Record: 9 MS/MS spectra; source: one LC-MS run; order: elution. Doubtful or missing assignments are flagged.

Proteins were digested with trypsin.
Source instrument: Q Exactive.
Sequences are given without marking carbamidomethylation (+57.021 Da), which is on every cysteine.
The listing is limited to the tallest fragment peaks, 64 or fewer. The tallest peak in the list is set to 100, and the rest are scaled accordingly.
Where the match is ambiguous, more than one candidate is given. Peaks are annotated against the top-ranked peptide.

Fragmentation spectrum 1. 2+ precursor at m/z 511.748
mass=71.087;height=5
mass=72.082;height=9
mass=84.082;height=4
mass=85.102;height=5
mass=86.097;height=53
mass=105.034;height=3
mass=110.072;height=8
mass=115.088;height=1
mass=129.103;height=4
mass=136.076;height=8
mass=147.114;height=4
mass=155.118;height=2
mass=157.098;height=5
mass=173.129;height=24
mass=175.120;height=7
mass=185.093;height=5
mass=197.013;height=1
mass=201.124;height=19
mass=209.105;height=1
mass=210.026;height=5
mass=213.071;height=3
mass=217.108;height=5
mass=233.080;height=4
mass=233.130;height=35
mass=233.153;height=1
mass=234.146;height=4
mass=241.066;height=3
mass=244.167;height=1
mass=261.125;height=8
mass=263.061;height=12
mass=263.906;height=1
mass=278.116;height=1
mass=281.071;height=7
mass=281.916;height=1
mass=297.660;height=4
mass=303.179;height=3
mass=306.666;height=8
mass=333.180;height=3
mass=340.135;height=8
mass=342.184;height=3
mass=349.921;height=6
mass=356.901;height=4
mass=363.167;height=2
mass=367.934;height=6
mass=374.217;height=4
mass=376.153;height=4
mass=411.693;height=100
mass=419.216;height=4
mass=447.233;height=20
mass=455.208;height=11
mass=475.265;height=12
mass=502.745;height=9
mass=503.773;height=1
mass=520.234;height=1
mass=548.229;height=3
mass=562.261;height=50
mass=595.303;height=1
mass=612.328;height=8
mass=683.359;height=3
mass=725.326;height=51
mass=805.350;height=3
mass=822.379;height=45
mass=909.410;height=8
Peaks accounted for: Imm-L/I at 86.097; Imm-Y at 136.076; internal-SP-CO at 157.098; a2 at 173.129; y1 at 175.120; internal-SP at 185.093; b2 at 201.124; internal-PY-CO at 233.130; internal-PY at 261.125; y6++ at 363.167; internal-PYD at 376.153; y7++ at 411.693; y4 at 447.233; y8++ at 455.208; parent-H2O++ at 502.745; y5 at 562.261; y6 at 725.326; y7-NH3 at 805.350; y7 at 822.379; y8 at 909.410
Shortlist:
- ISPYDSNAR: secure, 99%

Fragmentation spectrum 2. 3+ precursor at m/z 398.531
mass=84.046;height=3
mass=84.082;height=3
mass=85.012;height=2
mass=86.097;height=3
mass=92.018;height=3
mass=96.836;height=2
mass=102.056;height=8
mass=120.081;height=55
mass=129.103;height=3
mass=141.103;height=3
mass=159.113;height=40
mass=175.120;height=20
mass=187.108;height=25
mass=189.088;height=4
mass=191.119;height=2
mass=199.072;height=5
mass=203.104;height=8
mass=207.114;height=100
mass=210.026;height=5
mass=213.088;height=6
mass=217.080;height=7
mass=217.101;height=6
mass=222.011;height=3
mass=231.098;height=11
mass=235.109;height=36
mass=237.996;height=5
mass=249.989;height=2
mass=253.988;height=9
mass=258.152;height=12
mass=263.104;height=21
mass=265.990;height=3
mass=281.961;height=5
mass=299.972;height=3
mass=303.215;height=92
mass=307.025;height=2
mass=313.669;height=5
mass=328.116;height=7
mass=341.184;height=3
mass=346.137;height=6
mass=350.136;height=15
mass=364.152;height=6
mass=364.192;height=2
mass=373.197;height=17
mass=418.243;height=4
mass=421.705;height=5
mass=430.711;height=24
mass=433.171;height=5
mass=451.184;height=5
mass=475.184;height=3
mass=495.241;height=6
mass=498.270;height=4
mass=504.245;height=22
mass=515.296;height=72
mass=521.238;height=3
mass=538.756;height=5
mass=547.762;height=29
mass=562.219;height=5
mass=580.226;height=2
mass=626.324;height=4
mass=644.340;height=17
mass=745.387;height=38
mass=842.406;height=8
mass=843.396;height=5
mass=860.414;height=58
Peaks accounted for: Imm-E-H2O at 84.046; Imm-K-NH3 at 84.082; Imm-E at 102.056; Imm-F at 120.081; a2 at 159.113; y1 at 175.120; b2 at 187.108; internal-TE-CO at 203.104; internal-SF-CO at 207.114; internal-PD at 213.088; internal-TE at 231.098; internal-SF at 235.109; y4++ at 258.152; internal-FD at 263.104; y2 at 303.215; y5-H2O++ at 313.669; internal-PDK at 341.184; internal-SFD at 350.136; internal-FDT at 364.152; y6-H2O++ at 364.192; y6++ at 373.197; y3 at 418.243; y7-H2O++ at 421.705; y7++ at 430.711; internal-SFDT at 451.184; y8-H2O++ at 495.241; y4-NH3 at 498.270; y8++ at 504.245; y4 at 515.296; y9-H2O++ at 538.756; y9++ at 547.762; y5-H2O at 626.324; y5 at 644.340; y6 at 745.387; y7-H2O at 842.406; y7-NH3 at 843.396; y7 at 860.414
Shortlist:
- VSFDTEPDKR: secure, 99%

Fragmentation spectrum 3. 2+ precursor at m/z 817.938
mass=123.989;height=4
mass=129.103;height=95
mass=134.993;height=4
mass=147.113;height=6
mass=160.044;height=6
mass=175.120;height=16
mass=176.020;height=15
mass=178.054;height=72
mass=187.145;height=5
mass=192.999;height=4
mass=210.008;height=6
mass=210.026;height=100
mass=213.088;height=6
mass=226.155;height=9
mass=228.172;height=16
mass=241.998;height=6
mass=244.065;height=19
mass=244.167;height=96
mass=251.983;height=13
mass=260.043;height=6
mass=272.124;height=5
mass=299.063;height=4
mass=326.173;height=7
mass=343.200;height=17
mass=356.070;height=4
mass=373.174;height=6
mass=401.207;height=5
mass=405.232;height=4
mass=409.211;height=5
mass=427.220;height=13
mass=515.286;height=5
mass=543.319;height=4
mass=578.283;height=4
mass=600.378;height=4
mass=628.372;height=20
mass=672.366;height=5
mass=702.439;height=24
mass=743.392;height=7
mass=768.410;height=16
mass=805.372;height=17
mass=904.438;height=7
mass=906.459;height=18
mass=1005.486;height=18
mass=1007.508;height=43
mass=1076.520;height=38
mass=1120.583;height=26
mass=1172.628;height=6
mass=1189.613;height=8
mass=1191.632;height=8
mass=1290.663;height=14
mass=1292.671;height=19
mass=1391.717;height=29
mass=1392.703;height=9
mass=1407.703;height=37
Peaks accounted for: y1-H2O at 129.103; y1 at 147.113; internal-DP at 213.088; y2-H2O at 226.155; b2 at 228.172; y2 at 244.167; b3-NH3 at 326.173; b3 at 343.200; internal-DTAI at 401.207; b4-NH3 at 427.220; b5 at 515.286; y5 at 543.319; a6 at 600.378; b6 at 628.372; y6 at 672.366; y7 at 743.392; y14++ at 768.410; y8 at 906.459; y9 at 1007.508; y10 at 1120.583; y11 at 1191.632; y12 at 1292.671; b13 at 1391.717; y13 at 1407.703
Shortlist:
- VKDTAITYAELADPK: secure, 99%

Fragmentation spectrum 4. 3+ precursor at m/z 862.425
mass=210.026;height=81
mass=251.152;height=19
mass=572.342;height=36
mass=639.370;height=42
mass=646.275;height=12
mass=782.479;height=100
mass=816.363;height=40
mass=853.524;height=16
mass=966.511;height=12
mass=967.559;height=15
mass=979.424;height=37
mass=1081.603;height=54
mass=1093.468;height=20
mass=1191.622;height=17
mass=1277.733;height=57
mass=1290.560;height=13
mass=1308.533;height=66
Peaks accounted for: b2 at 251.152; y6 at 572.342; y13++ at 639.370; b11-NH3++ at 646.275; y8 at 782.479; b7 at 816.363; y9 at 853.524; y10 at 967.559; b8 at 979.424; y11 at 1081.603; b9 at 1093.468; y13 at 1277.733; b11-H2O at 1290.560; b11 at 1308.533
Shortlist:
- HLYEGTDYNTNPVNNAPIGTGPLK: probable, 90%

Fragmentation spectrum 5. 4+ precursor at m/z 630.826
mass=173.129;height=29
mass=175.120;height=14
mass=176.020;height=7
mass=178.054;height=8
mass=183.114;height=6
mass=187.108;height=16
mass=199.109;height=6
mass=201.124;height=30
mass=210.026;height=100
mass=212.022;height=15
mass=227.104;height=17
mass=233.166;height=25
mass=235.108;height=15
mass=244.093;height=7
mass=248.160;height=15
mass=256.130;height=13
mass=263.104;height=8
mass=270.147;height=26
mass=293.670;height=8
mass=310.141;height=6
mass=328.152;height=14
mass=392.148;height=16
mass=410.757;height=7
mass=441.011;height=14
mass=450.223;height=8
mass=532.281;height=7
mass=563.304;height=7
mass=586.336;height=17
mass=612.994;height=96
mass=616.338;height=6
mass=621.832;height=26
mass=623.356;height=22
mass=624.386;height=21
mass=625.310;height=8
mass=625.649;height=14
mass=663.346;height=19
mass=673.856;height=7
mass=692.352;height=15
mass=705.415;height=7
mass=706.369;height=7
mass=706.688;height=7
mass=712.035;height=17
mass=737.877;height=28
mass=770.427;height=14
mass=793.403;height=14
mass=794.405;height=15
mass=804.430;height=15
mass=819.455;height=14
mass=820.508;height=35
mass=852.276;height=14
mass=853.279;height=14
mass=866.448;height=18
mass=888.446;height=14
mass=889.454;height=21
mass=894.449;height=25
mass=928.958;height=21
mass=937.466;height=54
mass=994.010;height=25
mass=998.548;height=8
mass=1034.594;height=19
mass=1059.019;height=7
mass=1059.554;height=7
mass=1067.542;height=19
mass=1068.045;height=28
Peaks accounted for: a2 at 173.129; b2-H2O at 183.114; b2 at 201.124; b3-H2O at 270.147; y7++ at 410.757; y5 at 624.386; y16+++ at 625.310; y16+++ 13C at 625.649; y18+++ at 712.035; y7 at 820.508; y16-NH3++ at 928.958; y16++ at 937.466; y17++ at 994.010; y18++ at 1067.542; y18++ 13C at 1068.045
Shortlist:
- LSSVFLSNTNHEENQPVHLQVK: probable, 90%

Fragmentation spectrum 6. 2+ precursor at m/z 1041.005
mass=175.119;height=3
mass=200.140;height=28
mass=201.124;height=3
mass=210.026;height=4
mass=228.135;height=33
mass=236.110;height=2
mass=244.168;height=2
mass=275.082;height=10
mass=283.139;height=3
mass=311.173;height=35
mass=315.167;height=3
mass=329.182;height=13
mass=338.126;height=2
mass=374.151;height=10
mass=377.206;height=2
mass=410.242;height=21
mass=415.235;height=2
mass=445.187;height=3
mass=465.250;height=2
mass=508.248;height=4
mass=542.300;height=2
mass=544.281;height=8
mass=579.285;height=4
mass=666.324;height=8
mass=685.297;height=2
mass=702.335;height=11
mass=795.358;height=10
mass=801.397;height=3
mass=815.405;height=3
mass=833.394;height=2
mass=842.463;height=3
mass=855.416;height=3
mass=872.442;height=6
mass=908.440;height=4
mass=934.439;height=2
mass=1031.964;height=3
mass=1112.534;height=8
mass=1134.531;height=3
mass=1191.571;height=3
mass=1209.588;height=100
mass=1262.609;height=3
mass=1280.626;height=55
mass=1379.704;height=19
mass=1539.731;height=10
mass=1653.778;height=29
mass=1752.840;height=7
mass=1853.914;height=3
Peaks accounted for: a2 at 200.140; internal-TV at 201.124; b2 at 228.135; internal-NC at 275.082; b3-H2O at 311.173; internal-TVN at 315.167; b3 at 329.182; internal-VNC at 374.151; y3 at 377.206; b4-H2O at 410.242; internal-PGFI at 415.235; internal-NCVA at 445.187; y4 at 508.248; b5 at 542.300; internal-PGFIE at 544.281; y5 at 579.285; y6 at 666.324; b6-NH3 at 685.297; b6 at 702.335; y7 at 795.358; b7 at 801.397; b8-NH3 at 855.416; b8 at 872.442; y8 at 908.440; y10 at 1112.534; y11-H2O at 1191.571; y11 at 1209.588; y12-H2O at 1262.609; y12 at 1280.626; y13 at 1379.704; y14 at 1539.731; y15 at 1653.778; y16 at 1752.840; y17 at 1853.914
Shortlist:
- NITVNCVAPGFIESAMTEK: secure, 99%

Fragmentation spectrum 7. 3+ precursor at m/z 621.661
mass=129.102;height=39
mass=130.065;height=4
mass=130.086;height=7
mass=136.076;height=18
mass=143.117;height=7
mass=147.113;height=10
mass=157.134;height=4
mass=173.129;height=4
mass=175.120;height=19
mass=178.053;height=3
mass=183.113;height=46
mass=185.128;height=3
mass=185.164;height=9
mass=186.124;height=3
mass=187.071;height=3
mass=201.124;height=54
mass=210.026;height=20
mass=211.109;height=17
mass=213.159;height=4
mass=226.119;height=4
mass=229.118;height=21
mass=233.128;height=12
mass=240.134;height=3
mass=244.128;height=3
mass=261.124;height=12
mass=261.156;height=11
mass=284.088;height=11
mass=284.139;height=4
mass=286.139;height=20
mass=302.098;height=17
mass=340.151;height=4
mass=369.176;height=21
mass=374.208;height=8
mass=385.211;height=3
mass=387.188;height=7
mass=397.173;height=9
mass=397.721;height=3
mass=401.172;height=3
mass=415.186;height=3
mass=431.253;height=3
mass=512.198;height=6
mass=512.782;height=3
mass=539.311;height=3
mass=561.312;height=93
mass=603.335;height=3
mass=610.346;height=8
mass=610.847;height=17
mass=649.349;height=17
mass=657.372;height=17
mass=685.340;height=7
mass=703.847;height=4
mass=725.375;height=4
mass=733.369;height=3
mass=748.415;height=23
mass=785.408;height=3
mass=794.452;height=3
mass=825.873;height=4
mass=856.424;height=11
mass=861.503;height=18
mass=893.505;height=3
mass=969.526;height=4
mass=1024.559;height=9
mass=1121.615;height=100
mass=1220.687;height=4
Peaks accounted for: Imm-Y at 136.076; y1 at 175.120; internal-IV-CO at 185.164; internal-EG at 187.071; a2 at 201.124; b2-H2O at 211.109; internal-IV at 213.159; b2 at 229.118; internal-PY-CO at 233.128; internal-PY at 261.124; internal-EGD-H2O at 284.088; internal-VEG at 286.139; internal-EGD at 302.098; b3-H2O at 340.151; internal-PYL at 374.208; internal-GDIV at 385.211; a4 at 387.188; b4-H2O at 397.173; b4 at 415.186; y7++ at 431.253; b5-H2O at 512.198; y8++ at 512.782; y9++ at 561.312; y10++ at 610.847; y5 at 649.349; y6 at 748.415; y7 at 861.503; y8 at 1024.559; y9 at 1121.615; y10 at 1220.687
Shortlist:
- EVEGDIVPYLVNMTKR: secure, 99%

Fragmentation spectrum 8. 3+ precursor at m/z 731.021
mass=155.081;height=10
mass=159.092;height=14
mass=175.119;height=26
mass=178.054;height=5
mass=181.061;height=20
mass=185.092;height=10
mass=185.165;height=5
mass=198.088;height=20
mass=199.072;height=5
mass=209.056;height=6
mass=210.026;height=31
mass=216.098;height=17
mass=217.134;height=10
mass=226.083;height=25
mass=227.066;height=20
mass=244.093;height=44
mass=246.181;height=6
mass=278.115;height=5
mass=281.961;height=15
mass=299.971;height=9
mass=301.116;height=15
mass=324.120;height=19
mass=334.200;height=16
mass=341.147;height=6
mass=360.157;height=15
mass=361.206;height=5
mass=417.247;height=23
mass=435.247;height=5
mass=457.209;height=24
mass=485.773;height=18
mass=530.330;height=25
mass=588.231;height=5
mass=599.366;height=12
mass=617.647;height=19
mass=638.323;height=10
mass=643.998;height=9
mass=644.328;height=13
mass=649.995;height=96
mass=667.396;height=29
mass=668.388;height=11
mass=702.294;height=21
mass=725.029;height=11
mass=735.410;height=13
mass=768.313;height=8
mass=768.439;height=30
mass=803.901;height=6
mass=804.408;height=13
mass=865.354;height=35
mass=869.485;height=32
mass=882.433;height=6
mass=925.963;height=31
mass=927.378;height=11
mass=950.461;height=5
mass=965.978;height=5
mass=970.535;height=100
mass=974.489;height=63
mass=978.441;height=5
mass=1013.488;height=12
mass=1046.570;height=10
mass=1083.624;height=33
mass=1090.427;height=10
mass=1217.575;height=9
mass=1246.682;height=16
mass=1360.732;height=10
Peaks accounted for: y1 at 175.119; a2 at 216.098; b2-H2O at 226.083; b2-NH3 at 227.066; b2 at 244.093; internal-NY at 278.115; b3-NH3 at 324.120; y5++ at 334.200; b3 at 341.147; internal-PFD at 360.157; y3 at 417.247; y7++ at 435.247; internal-DPPF at 457.209; y8++ at 485.773; y4 at 530.330; y15+++ at 617.647; y16+++ at 649.995; y5 at 667.396; internal-PPFDMN at 702.294; y6 at 768.439; y13++ at 803.901; y7 at 869.485; y15++ at 925.963; b8-H2O at 927.378; y16-NH3++ at 965.978; y8 at 970.535; y16++ at 974.489; y9 at 1083.624; b9-H2O at 1090.427; y10 at 1246.682; y11 at 1360.732
Shortlist:
- QDPPFDMNYITTTHILER: uncertain, 50%
- QDPPFDMNYITTTHLLER: uncertain, 50%
Further peaks fit a co-eluting peptide: DQGFMM(ox)GFGIDVK (2+), giving y2 at 246.181; b3 at 301.116; y7 at 735.410; y9 at 1013.488; y11 at 1217.575

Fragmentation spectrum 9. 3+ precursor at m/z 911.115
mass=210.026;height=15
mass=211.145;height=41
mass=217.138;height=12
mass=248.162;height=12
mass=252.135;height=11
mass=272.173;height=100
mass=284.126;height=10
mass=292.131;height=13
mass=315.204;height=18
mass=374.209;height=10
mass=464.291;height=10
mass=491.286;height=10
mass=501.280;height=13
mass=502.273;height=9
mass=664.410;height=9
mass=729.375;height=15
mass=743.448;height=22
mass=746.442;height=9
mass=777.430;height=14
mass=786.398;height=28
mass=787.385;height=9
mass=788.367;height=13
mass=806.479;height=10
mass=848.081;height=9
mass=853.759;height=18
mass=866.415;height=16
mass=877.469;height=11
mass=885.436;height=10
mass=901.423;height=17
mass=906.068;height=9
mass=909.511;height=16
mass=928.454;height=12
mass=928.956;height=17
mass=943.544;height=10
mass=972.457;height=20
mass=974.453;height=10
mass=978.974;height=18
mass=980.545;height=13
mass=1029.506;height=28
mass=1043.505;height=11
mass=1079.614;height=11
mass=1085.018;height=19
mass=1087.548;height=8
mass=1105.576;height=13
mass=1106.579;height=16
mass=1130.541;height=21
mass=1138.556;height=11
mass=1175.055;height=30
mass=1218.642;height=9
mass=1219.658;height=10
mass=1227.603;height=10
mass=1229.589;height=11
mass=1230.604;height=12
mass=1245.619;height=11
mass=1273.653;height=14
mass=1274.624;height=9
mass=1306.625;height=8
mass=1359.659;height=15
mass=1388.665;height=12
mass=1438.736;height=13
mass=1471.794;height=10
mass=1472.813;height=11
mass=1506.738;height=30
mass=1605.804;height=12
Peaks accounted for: b3-H2O at 252.135; internal-PIY at 374.209; y4 at 464.291; internal-PIYQ at 502.273; y6 at 664.410; y8 at 806.479; y23+++ at 853.759; y17++ at 928.454; y17++ 13C at 928.956; y9 at 943.544; y18++ at 978.974; y19++ at 1029.506; y20-NH3++ at 1085.018; y21++ at 1175.055; y12-NH3 at 1227.603; y13 at 1359.659; y14 at 1506.738; y15 at 1605.804
Shortlist:
- ATPIYQTTSYVFDDADHAASLFGLK: probable, 90%